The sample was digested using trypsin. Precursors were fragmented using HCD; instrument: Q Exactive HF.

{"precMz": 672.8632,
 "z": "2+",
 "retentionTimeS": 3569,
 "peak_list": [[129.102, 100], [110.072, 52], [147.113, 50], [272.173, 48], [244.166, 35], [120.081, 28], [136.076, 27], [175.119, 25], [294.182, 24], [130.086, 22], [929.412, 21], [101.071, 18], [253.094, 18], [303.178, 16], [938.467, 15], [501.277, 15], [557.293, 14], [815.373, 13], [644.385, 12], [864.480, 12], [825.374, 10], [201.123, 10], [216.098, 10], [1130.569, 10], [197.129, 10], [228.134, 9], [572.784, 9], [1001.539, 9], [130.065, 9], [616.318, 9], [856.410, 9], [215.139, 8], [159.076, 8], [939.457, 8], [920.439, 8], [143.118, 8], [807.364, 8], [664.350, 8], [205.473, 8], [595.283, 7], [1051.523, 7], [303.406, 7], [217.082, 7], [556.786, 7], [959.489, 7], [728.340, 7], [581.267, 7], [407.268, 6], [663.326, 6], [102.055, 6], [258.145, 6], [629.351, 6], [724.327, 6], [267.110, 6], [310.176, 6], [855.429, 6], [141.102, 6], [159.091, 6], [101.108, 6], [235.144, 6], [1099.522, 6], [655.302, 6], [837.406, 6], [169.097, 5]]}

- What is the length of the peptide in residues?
  A total of 11 residues.

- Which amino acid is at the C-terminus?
  Lysine, i.e. K.

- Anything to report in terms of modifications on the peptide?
  No.

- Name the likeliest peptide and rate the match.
  LTEHNETILFK
Match confidence: 0.99

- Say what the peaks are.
  - y(1)-H2O, 129.102
- immonium H, 110.072
- y(1), 147.113
- immonium F, 120.081
- y(2), 294.182
- y(1)-NH3, 130.086
- b(8), 938.467
- y(8) 2+, 501.277
- y(7), 864.480
- b(7), 825.374
- y(9), 1130.569
- b(2)-H2O, 197.129
- y(8), 1001.539
- y(10) 2+, 616.318
- b(2), 215.139
- b(8)-H2O, 920.439
- b(7)-H2O, 807.364
- precursor-NH3 2+, 664.350
- b(5), 595.283
- y(9)-H2O 2+, 556.786
- y(3), 407.268
- immonium E, 102.055
- b(6), 724.327
- immonium K, 101.108

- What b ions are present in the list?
  b2, b5, b6, b7 and b8.

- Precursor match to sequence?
  The calculated value is m/z 672.8615, and the resulting error is +2.5 ppm.

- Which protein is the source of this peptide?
  Supervillin (SVIL, O95425), residues 1666 to 1676.

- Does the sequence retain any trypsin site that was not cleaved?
  No.